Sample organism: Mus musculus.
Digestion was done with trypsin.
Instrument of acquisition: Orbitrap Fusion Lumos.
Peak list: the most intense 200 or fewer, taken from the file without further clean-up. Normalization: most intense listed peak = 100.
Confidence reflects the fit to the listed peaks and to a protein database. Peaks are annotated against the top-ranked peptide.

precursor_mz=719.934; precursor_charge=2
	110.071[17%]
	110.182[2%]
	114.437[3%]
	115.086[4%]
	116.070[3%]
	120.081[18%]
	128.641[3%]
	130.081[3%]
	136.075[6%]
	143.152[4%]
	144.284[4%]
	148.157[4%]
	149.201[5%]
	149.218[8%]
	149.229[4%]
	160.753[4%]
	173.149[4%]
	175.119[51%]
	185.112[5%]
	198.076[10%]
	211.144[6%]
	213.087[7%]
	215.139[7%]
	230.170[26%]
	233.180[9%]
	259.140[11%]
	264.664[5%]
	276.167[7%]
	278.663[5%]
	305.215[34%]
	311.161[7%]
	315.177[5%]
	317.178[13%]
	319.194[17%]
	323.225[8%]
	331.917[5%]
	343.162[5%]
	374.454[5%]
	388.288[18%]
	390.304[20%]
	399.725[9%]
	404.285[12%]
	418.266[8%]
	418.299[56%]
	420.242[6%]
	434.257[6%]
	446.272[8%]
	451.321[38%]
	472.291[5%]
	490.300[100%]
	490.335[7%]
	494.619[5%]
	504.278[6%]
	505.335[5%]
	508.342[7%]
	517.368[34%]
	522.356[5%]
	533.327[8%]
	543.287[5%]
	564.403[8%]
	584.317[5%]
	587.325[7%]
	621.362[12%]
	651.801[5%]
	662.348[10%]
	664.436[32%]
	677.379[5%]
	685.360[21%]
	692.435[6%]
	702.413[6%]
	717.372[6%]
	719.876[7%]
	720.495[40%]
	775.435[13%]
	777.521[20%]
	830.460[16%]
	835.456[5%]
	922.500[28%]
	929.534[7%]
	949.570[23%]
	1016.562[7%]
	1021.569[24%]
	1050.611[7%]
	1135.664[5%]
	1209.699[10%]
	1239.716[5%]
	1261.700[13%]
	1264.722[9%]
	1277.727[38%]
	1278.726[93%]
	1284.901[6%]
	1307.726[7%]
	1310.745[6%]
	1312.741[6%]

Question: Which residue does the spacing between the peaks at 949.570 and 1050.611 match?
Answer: Subtraction gives 101.041, which matches the residue mass of threonine (T) (101.048).

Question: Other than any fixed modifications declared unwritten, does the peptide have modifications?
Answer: Yes - a TMTpro tag on the N-terminus.

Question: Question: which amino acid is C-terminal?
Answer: Arginine (R)

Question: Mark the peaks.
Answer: 175.119 (y1), 276.167 (y2), 490.300 (y4), 662.348 (y6), 775.435 (y7), 922.500 (y8), 1021.569 (y9), 418.299 (b1), 517.368 (b2), 664.436 (b3), 777.521 (b4), 949.570 (b6), 1050.611 (b7), 259.140 (y2-NH3), 472.291 (y4-H2O), 390.304 (a1), 120.081 (F immonium), 305.215 (intact tag)

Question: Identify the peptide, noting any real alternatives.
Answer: (+304.21)-LVFIGDTLTR
P(correct): 99%

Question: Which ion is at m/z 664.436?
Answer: m/z 664.436, ion b3, the first 3 residues (LVF), charge 1+.

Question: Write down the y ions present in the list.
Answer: y1, y2, y4, y6, y7, y8 and y9.

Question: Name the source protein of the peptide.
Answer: Enhancer of filamentation 1 (Nedd9, O35177), residues 755 to 764.